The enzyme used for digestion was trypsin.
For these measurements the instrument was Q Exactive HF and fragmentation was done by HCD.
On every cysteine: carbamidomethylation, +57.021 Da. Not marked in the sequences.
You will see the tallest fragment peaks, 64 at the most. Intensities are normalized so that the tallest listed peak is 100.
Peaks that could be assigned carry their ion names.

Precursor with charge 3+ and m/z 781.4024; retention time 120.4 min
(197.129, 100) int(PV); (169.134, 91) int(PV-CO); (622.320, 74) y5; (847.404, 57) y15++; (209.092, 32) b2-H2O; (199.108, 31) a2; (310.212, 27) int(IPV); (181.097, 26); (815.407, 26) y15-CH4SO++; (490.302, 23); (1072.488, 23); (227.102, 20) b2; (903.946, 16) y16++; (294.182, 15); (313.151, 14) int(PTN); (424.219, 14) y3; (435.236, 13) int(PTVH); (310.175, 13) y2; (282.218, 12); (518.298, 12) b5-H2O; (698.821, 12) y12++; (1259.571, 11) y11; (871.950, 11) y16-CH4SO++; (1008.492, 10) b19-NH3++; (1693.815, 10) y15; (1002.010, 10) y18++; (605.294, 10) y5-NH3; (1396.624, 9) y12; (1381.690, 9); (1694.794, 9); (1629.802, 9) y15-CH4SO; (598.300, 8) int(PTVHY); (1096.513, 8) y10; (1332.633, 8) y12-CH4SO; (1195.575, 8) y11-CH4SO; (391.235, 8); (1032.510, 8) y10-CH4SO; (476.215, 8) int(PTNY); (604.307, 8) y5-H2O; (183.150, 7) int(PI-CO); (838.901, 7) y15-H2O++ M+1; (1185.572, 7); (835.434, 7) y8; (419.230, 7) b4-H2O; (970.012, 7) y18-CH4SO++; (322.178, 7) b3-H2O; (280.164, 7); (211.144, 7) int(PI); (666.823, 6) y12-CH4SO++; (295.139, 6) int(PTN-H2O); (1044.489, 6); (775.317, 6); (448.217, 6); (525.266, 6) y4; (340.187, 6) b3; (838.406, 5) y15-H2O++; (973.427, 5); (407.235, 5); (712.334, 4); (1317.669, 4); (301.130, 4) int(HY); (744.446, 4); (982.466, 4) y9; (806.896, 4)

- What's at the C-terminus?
  Lysine, K.

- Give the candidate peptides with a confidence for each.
  EPIPVIPTVHYNM[Oxidation]GGVPTNYK (confidence 99%)

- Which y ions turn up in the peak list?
  y2, y3, y4, y5, y8, y9, y10, y11, y12, y15, y16 and y18.

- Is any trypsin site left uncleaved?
  Zero missed sites.